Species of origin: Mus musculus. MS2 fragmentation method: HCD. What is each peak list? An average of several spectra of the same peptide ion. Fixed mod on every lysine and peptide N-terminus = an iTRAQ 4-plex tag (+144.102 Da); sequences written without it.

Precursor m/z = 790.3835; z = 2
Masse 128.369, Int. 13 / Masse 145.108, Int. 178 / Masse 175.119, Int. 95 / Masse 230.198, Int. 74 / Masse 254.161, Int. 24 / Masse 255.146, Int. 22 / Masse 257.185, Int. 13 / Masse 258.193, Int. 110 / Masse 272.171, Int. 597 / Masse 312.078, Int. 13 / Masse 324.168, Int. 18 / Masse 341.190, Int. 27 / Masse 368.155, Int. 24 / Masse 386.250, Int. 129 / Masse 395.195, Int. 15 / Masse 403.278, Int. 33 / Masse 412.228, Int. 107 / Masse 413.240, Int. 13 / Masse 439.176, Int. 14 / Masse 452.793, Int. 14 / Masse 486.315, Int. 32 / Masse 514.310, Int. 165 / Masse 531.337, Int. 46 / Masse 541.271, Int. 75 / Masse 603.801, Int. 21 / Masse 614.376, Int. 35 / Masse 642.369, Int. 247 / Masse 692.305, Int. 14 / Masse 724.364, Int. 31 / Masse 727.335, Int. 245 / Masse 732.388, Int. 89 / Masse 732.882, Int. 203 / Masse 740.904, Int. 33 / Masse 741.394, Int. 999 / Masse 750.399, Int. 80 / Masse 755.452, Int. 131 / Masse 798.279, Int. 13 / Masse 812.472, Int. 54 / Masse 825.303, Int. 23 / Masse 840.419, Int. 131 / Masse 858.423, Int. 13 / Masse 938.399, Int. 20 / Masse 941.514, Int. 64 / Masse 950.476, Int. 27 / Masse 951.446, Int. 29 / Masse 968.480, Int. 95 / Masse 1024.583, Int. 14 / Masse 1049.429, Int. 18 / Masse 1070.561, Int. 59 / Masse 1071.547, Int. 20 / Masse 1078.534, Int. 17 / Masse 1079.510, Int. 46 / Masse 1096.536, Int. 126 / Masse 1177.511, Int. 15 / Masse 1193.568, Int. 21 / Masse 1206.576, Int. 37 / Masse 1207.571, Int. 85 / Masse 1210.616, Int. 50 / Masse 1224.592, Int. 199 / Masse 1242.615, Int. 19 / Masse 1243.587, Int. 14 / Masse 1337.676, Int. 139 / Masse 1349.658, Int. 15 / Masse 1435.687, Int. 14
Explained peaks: y1+ at 175.119, y2+ at 272.171, y8+ at 938.399, b1+ at 258.193, b2+ at 386.250, b3+ at 514.310, b4+ at 642.369, b5+ at 755.452, b6+ at 812.472, b7+ at 941.514, b8+ at 1070.561, y2-H2O+ at 254.161, y2-NH3+ at 255.146, y3-H3PO4+ at 341.190, y4-H3PO4+ at 412.228, y5-H3PO4+ at 541.271, y7-H3PO4+ at 727.335, y8-H3PO4+ at 840.419, y9-H3PO4+ at 968.480, y9-NH3+ at 1049.429, y10-H3PO4+ at 1096.536, y11-H3PO4+ at 1224.592, b10-H3PO4+ at 1210.616, a1+ at 230.198, a3+ at 486.315, a4+ at 614.376, p-H3PO4++ at 741.394, cleaved tag at 145.108, b8+ isotope at 1071.547
Candidate peptides:
- IQQQLGEEAS[+79.9663]PR: 99%
Elemental formula: C60[13C]3H107N19[15N]O25P
Intensity explained: 77%
Bond coverage: 10 of 11
Species: Mus musculus
Order not fixed by the main ion series: A9-S10